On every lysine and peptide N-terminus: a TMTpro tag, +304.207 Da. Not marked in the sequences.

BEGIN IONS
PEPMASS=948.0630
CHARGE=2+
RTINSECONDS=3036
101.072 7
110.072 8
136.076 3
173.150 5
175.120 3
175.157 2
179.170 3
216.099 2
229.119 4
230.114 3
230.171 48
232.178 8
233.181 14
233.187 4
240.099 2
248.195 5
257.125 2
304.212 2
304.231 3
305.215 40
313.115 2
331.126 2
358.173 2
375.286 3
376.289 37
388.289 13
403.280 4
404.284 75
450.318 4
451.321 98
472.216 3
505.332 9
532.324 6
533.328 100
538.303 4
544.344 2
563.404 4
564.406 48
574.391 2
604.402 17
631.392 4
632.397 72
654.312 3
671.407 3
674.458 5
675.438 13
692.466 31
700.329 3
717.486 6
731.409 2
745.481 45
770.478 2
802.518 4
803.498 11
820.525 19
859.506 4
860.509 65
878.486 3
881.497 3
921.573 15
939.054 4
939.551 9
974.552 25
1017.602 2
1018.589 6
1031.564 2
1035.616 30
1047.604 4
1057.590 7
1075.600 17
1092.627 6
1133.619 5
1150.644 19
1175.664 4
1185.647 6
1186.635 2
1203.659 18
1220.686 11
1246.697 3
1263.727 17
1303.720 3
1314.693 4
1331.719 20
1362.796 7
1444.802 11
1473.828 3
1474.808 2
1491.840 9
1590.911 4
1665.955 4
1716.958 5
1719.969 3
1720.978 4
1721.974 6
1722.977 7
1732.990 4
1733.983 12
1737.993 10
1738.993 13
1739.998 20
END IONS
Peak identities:
| m/z | ion |
|---|---|
| 533.328 | b2 |
| 451.321 | y1 |
| 404.284 | b1 |
| 632.397 | b3 |
| 860.509 | b5 |
| 564.406 | y2 |
| 745.481 | b4 |
| 305.215 | tag ion |
| 376.289 | a1 |
| 692.466 | y3 |
| 1035.616 | y6 |
| 974.552 | b6 |
| 1331.719 | b9 |
| 820.525 | y4 |
| 1150.644 | y7 |
| 1203.659 | b8 |
| 1075.600 | b7 |
| 1263.727 | y8 |
| 604.402 | a3 |
| 921.573 | y5 |
| 675.438 | y3-NH3 |
| 803.498 | y4-NH3 |
| 1444.802 | b10 |
| 505.332 | a2 |
| 1491.840 | y10 |
| 939.551 | prec-NH3++ |
| 1057.590 | b7-H2O |
| 1362.796 | y9 |
| 101.072 | immonium Q |
| 717.486 | a4 |
| 1018.589 | y6-NH3 |
| 1185.647 | b8-H2O |
| 674.458 | y3-H2O |
| 1133.619 | y7-NH3 |
| 1314.693 | b9-NH3 |
| 1047.604 | a7 |
| 939.054 | prec-H2O++ |
| 229.119 | internal EV |
| 1175.664 | a8 |
| 802.518 | y4-H2O |
| 472.216 | internal NTQQ |
| 1473.828 | y10-H2O |
| 230.114 | internal TQ |
| 1246.697 | y8-NH3 |
| 1303.720 | a9 |
| 1186.635 | b8-NH3 |
| 1474.808 | y10-NH3 |
| 1017.602 | y6-H2O |
| 257.125 | internal QQ |
| 358.173 | internal TQQ |
| 313.115 | internal DNT-H2O |
| 216.099 | internal NT |
| 331.126 | internal DNT |
ID: VEVLDNTQQLK (prob. 0.99)
Modified residues: only the fixed ones
Calculated monoisotopic mass: 1894.1021 Da
Precursor mass error: +4.9 ppm
Matched intensity: 77%
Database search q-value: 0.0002
From protein: Phenylalanine-4-hydroxylase (Pah, P16331)
Protein's organism: Mus musculus

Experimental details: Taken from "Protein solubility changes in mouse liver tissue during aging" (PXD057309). organism=Mus musculus. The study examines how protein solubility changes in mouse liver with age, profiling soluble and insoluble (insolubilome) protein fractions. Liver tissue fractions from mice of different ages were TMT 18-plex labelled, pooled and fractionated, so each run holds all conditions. Sample conditions: run type: fraction series; material: liver; fraction: 40. Digestion enzyme: trypsin. Instrument: Orbitrap Exploris 480, HCD.